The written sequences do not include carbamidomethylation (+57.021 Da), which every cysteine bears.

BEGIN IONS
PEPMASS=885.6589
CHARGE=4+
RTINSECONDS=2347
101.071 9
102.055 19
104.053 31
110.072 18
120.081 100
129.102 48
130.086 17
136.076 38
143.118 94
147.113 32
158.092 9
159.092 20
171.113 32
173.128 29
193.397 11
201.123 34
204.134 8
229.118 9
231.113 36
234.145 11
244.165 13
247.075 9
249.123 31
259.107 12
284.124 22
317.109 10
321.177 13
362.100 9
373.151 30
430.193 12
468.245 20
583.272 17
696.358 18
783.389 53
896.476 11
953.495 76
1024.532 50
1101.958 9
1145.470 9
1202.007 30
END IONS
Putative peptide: LSNDMMGSYAEM(ox)KFDHTNSLNIAGLSLDFSSK, probability 35%; alternatively LSNDMM(ox)GSYAEMKFDHTNSLNIAGLSLDFSSK, probability 30%; alternatively LSNDM(ox)MGSYAEMKFDHTNSLNIAGLSLDFSSK, probability 20%
From protein: Apolipoprotein B-100 (APOB, P04114)
Ion assignments (top candidate): 102.06 is imm. E, 104.05 is imm. M, 110.07 is imm. H, 120.08 is imm. F, 129.10 is y1-H2O, 130.09 is y1-NH3, 136.08 is imm. Y, 143.12 is GL-CO internal, 147.11 is y1, 171.11 is GL internal, 173.13 is a2, 201.12 is b2, 229.12 is LD internal, 234.15 is y2, 247.08 is DM internal, 317.11 is SND internal, 321.18 is y3, 430.19 is b4, 468.25 is y4, 583.27 is y5, 696.36 is y6, 783.39 is y7, 896.48 is y8, 953.50 is y9, 1024.53 is y10, 1202.01 is b21^2

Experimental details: Origin (species): Homo sapiens. Conditions of this sample: material: blood plasma; clinical group: obesity; extract: undepleted plasma digest. Proteins were proteolysed with trypsin. For these spectra the fragmentation method was HCD.